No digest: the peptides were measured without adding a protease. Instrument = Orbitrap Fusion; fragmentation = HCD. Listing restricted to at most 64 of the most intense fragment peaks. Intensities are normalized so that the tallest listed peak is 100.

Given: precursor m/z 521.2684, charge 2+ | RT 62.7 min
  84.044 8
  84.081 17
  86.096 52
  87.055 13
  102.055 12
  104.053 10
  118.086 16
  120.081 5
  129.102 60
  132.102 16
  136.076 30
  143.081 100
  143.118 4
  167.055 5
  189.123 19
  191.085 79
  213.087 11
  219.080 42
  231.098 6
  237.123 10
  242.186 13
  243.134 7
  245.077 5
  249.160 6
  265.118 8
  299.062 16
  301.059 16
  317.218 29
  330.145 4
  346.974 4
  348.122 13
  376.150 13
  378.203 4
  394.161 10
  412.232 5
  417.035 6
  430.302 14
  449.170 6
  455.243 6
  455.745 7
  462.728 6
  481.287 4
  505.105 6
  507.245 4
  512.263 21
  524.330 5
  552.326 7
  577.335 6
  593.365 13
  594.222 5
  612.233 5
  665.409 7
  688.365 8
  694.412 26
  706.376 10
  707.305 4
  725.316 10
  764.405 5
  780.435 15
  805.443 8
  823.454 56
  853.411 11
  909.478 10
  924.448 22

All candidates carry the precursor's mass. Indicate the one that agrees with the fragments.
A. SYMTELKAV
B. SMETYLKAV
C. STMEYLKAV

Select B (SMETYLKAV). Count the b and y ions that match: 9 for A, 16 for B and 11 for C.

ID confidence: 0.99
Labelled peaks: imm. E-18 84.044 | imm. K-17 84.081 | imm. L/I 86.096 | imm. E 102.055 | imm. M 104.053 | y1 118.086 | imm. Y 136.076 | y2 189.123 | a2 191.085 | internal ET-18 213.087 | b2 219.080 | internal ET 231.098 | internal TY-28 237.123 | internal LK 242.186 | internal TY 265.118 | y3 317.218 | b3 348.122 | internal ETY-18 376.150 | internal TYL 378.203 | internal ETY 394.161 | y7(2+) 412.232 | y4 430.302 | b4 449.170 | b8(2+) 462.728 | internal ETYL 507.245 | precursor-18(2+) 512.263 | y5 593.365 | b5-18 594.222 | b5 612.233 | y6 694.412 | b6-18 707.305 | b6 725.316 | y7-18 805.443 | y7 823.454 | b7 853.411 | b8 924.448